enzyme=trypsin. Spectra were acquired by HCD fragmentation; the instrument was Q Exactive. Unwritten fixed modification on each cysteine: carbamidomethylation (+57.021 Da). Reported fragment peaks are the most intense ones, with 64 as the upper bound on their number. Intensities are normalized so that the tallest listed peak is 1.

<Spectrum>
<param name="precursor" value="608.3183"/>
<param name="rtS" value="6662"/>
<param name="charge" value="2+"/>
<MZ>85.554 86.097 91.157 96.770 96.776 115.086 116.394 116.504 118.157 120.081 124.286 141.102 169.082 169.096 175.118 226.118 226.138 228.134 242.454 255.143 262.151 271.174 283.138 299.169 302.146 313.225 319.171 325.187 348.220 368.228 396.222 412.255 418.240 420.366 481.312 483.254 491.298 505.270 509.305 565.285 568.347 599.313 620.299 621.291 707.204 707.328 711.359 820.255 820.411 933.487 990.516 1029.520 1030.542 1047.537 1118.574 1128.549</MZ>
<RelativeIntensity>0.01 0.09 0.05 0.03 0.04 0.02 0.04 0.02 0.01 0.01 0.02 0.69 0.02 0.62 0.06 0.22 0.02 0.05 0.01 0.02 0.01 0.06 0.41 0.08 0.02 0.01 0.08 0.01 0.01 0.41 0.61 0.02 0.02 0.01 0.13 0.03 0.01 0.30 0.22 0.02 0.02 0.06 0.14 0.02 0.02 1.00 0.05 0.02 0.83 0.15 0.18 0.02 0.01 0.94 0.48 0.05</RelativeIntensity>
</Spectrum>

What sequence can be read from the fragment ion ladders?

The uncharged mass of the precursor at m/z 608.3183 (2+) is 1214.622 Da.

y series, reading in from the C-terminus, initial value water plus a proton (19.018):
y1 175.118: +156.100 = R
y2 262.151: +87.033 = S
y3 319.171: +57.020 = G
y4 418.240: +99.069 = V
y5 505.270: +87.030 = S
y6 620.299: +115.029 = D
y7 707.328: +87.029 = S
y8 820.411: +113.083 = L/I
y9 933.487: +113.076 = L/I
y10 990.516: +57.029 = G
y11 1047.537: +57.021 = G
y12 1118.574: +71.037 = A
What remains between the final y ion and the whole peptide (MH+)? 97.06 = P

b ladder, read from the N-terminal end, beginning with a proton (1.007):
b2 169.096: +168.089 = a gap that may be A + P (this step gives no order)
b3 226.118: +57.022 = G
b4 283.138: +57.020 = G
b5 396.222: +113.084 = L/I
b6 509.305: +113.083 = L/I
b8 711.359: +202.054 = a gap that may be D + S (this step gives no order)

The matching sequence is PAGGLISDSVGSR, which has a calculated mass of 1214.626 Da. Note that the steps do not separate L from I.

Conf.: confident
Matched peaks: 86.097 = imm(L/I), 141.102 = a2, 169.096 = b2, 175.118 = y1, 226.118 = b3, 228.134 = int GGL, 255.143 = a4, 262.151 = y2, 283.138 = b4, 299.169 = int AGGL, 302.146 = y3-NH3, 319.171 = y3, 368.228 = a5, 396.222 = b5, 418.240 = y4, 481.312 = a6, 491.298 = b6-H2O, 505.270 = y5, 509.305 = b6, 599.313 = p-H2O++, 620.299 = y6, 707.328 = y7, 711.359 = b8, 820.411 = y8, 933.487 = y9, 990.516 = y10, 1029.520 = y11-H2O, 1047.537 = y11, 1118.574 = y12